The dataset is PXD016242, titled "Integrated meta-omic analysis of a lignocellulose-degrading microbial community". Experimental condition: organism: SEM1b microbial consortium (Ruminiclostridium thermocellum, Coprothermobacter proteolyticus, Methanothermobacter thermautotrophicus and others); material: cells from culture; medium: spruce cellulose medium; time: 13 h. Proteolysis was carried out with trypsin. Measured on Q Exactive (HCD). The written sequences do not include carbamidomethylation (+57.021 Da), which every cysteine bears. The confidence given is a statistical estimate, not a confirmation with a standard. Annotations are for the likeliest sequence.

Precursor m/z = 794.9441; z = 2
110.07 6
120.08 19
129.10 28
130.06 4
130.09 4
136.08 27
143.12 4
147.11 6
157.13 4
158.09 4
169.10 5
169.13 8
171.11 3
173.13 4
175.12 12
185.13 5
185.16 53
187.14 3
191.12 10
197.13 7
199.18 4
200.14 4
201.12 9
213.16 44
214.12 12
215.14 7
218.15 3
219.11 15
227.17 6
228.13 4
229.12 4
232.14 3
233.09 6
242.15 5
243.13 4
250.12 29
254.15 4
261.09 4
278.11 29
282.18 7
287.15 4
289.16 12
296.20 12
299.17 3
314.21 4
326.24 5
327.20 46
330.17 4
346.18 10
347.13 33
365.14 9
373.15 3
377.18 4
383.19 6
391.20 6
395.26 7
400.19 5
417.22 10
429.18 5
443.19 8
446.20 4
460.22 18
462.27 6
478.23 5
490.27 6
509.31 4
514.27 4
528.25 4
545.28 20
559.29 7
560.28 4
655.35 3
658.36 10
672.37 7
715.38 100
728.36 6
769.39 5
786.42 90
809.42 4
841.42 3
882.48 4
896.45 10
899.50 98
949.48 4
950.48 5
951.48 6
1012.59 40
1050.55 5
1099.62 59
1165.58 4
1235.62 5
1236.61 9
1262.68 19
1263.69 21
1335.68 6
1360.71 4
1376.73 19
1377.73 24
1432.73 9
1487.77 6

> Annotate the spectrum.
* 175.12 = y1
* 232.14 = y2
* 289.16 = y3
* 417.22 = y4
* 545.28 = y5
* 658.36 = y6
* 715.38 = y7
* 786.42 = y8
* 899.50 = y9
* 1012.59 = y10
* 1099.62 = y11
* 1262.68 = y12
* 1376.73 = y13
* 213.16 = b2
* 327.20 = b3
* 490.27 = b4
* 158.09 = y1-NH3
* 400.19 = y4-NH3
* 528.25 = y5-NH3
* 769.39 = y8-NH3
* 882.48 = y9-NH3
* 559.29 = b5-H2O
* 560.28 = b5-NH3
* 672.37 = b6-H2O
* 185.16 = a2
* 462.27 = a4
* 143.12 = int GI-CO
* 157.13 = int LA-CO
* 171.11 = int GI
* 173.13 = int SI-CO
* 185.13 = int LA
* 199.18 = int IL-CO
* 201.12 = int SI
* 214.12 = int VN
* 227.17 = int IL
* 242.15 = int IQ
* 250.12 = int NY-CO
* 278.11 = int NY
* 296.20 = int SIL-H2O
* 299.17 = int GIQ
* 314.21 = int SIL
* 347.13 = int NYS-H2O
* 365.14 = int NYS
* 377.18 = int VNY
* 478.23 = int NYSI
* 136.08 = Imm-Y
* 1263.69 = y12 iso1
* 1377.73 = y13 iso1

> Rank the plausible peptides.
LVNYSILAGIQQGGR
Confidence: 99%

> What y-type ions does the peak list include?
y1, y2, y3, y4, y5, y6, y7, y8, y9, y10, y11, y12 and y13.

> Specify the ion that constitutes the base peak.
It is y7 at m/z 715.38: the last 7 residues (GIQQGGR), charge 1+.

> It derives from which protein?
tRNA-guanine transglycosylase, various specificities (Cthe_3185, A3DKA1, Acetivibrio thermocellus), residues 145 to 159.

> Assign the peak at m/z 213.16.
That peak, m/z 213.16, is b2: the first 2 residues (LV), charge 1+.